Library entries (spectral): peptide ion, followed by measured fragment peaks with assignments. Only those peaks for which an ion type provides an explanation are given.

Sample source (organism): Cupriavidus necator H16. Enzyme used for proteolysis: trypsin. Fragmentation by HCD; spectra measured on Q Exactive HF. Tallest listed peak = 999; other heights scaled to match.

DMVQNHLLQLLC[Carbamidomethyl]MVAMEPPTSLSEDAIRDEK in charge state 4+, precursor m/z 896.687
(247.074;24) b2,
(258.145;25) y2-H2O,
(261.090;31) int(ME),
(264.083;24) int(C[Carbamidomethyl]M-CO),
(274.122;27) int(LC[Carbamidomethyl]),
(276.155;46) y2,
(292.078;53) int(C[Carbamidomethyl]M),
(302.153;29) int(MVA),
(391.146;53) int(C[Carbamidomethyl]MV),
(462.184;29) int(C[Carbamidomethyl]MVA),
(540.269;111) b9^2+,
(547.282;32) y4,
(588.296;20) y10^2+,
(596.811;184) b10^2+,
(653.353;79) b11^2+,
(725.297;20) b6,
(730.865;59) y13^2+,
(731.403;40) y6,
(733.368;80) b12^2+,
(770.386;52) y14-H2O^2+,
(779.392;999) y14^2+,
(798.888;26) b13^2+,
(834.908;123) y15-H2O^2+,
(838.387;47) b7,
(843.912;85) y15^2+,
(846.433;30) y7,
(848.418;19) b14^2+,
(909.433;153) y16^2+,
(944.952;287) y17^2+,
(951.472;113) b8,
(994.486;108) y18^2+,
(1060.006;54) y19^2+,
(1062.505;79) y9,
(1079.530;223) b9,
(1140.022;88) y20^2+,
(1175.591;41) y10,
(1192.615;182) b10,
(1262.625;39) y11,
(1305.701;141) b11,
(1363.670;34) y12,
(1460.724;77) y13,
(1465.731;44) b12,
(1557.777;214) y14,
(1596.772;22) b13,
(1686.819;28) y15
Chance of being right: 99%